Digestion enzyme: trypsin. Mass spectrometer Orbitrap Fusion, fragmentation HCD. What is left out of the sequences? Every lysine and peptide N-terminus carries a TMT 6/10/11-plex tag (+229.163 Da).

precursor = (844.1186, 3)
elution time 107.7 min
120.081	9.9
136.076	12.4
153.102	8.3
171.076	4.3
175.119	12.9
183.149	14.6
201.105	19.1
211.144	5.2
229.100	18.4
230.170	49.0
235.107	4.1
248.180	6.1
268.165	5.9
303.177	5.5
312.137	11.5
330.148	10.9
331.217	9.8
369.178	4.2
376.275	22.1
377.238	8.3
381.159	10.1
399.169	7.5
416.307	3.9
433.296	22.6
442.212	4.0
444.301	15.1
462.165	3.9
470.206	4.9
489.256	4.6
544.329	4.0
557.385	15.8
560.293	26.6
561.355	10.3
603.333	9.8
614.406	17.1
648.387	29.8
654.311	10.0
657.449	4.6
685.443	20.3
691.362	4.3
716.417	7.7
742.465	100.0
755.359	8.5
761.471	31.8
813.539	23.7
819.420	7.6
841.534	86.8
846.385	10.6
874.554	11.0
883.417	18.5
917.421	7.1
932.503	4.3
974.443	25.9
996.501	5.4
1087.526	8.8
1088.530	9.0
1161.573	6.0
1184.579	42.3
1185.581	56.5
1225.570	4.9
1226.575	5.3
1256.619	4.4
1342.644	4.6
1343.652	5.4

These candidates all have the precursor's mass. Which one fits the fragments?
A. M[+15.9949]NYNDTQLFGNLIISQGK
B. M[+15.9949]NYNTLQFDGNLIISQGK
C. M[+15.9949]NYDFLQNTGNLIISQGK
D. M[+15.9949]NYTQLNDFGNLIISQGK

Choice D (M[+15.9949]NYTQLNDFGNLIISQGK). A count of matched b and y ions gives 8 for A, 7 for B, 7 for C and 11 for D.

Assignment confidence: 99%
Interpreted peaks: {"120.081": "Imm-F", "136.076": "Imm-Y", "230.170": "cleaved tag", "376.275": "y1", "433.296": "y2", "544.329": "y3-NH3", "561.355": "y3", "648.387": "y4", "654.311": "b3", "691.362": "b4-CH4SO", "755.359": "b4", "761.471": "y5", "819.420": "b5-CH4SO", "874.554": "y6", "883.417": "b5", "932.503": "b6-CH4SO", "996.501": "b6", "1161.573": "b8-CH4SO", "1225.570": "b8", "1226.575": "b8 M+1"}